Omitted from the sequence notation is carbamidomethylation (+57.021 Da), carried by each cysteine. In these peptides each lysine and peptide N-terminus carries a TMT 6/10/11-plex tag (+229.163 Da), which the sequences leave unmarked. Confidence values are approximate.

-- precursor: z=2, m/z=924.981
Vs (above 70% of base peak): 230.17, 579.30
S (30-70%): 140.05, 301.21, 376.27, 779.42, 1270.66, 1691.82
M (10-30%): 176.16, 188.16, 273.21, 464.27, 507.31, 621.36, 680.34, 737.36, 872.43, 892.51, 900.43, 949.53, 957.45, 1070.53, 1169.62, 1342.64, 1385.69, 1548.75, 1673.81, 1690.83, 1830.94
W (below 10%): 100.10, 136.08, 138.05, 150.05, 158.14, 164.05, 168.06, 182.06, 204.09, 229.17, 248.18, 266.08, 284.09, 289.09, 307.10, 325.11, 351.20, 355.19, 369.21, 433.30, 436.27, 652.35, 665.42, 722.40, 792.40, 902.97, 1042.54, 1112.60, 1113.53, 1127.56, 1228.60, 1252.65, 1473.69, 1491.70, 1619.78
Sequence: AYDTGYGLGTNMK
Match probability: 99%
Competing matches: none close
Elemental formula: C76[13C]8H131N17[15N]2O25S
Bonds covered: 12 of 12
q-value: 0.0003
From protein: Alpha-type protein kinase domain-containing protein (NEMVEDRAFT_v1g118107, A7SH28)
Residues: 512-524
Order taken from the database: none
Fragment matches:
  136.08 imm Y
  230.17 whole tag
  273.21 a1
  301.21 b1
  376.27 y1
  436.27 a2
  464.27 b2
  507.31 y2
  579.30 b3
  621.36 y3
  652.35 a4
  680.34 b4
  722.40 y4
  737.36 b5
  779.42 y5
  872.43 a6
  892.51 y6
  900.43 b6
  949.53 y7
  957.45 b7
  1042.54 a8
  1070.53 b8
  1112.60 y8
  1127.56 b9
  1169.62 y9
  1228.60 b10
  1252.65 y10-18
  1270.66 y10
  1342.64 b11
  1385.69 y11
  1473.69 b12
  1548.75 y12

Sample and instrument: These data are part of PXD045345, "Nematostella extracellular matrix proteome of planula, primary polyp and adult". Derived from Nematostella vectensis. Conditions of this sample: material: decellularized mesoglea (extracellular matrix). The protein sample was treated with trypsin for digestion. Data were collected on Q Exactive.